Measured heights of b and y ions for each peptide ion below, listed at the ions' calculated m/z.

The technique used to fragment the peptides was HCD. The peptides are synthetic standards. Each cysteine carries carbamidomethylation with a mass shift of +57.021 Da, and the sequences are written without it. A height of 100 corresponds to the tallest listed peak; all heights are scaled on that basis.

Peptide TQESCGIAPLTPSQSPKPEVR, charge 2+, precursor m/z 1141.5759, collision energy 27
175.119	8	y1
230.114	7	b2
274.187	10	y2
359.156	7	b3
446.188	4	b4
500.283	22	y4
606.219	3	b5
663.240	10	b6
718.399	5	y13^2+
725.430	16	y6
753.917	11	y14^2+
776.324	23	b7
812.462	10	y7
838.970	5	y16^2+
847.361	32	b8
918.985	6	y17^2+
940.521	3	y8
962.501	13	y18^2+
1027.023	9	y19^2+
1057.498	9	b10
1124.606	72	y10
1158.546	14	b11
1225.654	22	y11
1338.738	3	y12
1435.790	100	y13
1506.828	44	y14
1557.721	3	b15
1619.911	2	y15
1676.933	8	y16
1782.869	2	b17
1836.964	2	y17

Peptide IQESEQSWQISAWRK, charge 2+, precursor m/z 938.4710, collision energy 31
147.113	4	y1
242.150	82	b2
303.214	22	y2
371.193	31	b3
458.225	11	b4
489.293	25	y3
560.330	26	y4
587.267	13	b5
645.341	4	y10^2+
647.362	100	y5
709.862	5	y11^2+
715.326	9	b6
753.378	17	y12^2+
760.446	46	y6
802.358	8	b7
817.900	29	y13^2+
865.418	8	b14^2+
881.929	22	y14^2+
888.505	50	y7
988.437	7	b8
1074.584	40	y8
1116.496	10	b9
1161.616	67	y9
1229.580	4	b10
1289.675	41	y10
1418.718	17	y11
1505.750	34	y12
1634.792	47	y13

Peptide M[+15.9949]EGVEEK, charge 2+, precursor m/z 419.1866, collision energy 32
147.113	100	y1
276.155	30	y2
405.198	23	y3
561.288	28	y5

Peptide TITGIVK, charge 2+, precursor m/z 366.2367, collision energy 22
147.113	4	y1
215.139	23	b2
246.181	4	y2
259.171	1	y5^2+
315.713	2	y6^2+
316.187	1	b3
359.265	1	y3
416.287	5	y4
517.334	100	y5
630.419	5	y6

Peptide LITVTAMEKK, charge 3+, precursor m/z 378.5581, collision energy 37
147.113	39	y1
227.175	23	b2
275.208	100	y2
328.223	8	b3
354.191	3	y6^2+
404.250	30	y3
535.291	38	y4
606.328	37	y5
707.376	84	y6
806.444	11	y7
907.492	9	y8

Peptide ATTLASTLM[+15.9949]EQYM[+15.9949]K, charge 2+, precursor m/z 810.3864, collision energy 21
147.113	13	y1
173.092	3	b2
274.140	14	b3
294.148	17	y2
387.224	25	b4
457.212	30	y3
458.261	37	b5
545.293	10	b6
581.760	4	y9^2+
585.270	15	y4
617.278	6	y10^2+
646.341	5	b7
673.820	16	y11^2+
714.313	20	y5
724.344	24	y12^2+
759.425	7	b8
774.868	3	y13^2+
861.348	45	y6
906.460	7	b9
974.432	34	y7
1035.503	6	b10
1075.480	34	y8
1162.512	100	y9
1233.549	60	y10
1326.625	5	b12
1346.633	7	y11
1447.681	3	y12
1473.660	7	b13

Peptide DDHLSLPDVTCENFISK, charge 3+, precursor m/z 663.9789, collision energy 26
147.113	13	y1
234.145	41	y2
347.229	10	y3
368.120	12	b3
389.690	4	b7^2+
447.204	15	b8^2+
449.210	26	y7^2+
481.204	15	b4
494.297	8	y4
496.738	20	b9^2+
499.734	54	y8^2+
547.262	30	b10^2+
549.268	8	y9^2+
568.236	17	b5
608.340	22	y5
655.308	31	y11^2+
681.320	66	b6
737.383	56	y6
822.354	17	b14^2+
893.400	96	b8
897.413	96	y7
992.468	42	b9
998.461	100	y8
1093.516	10	b10
1097.530	9	y9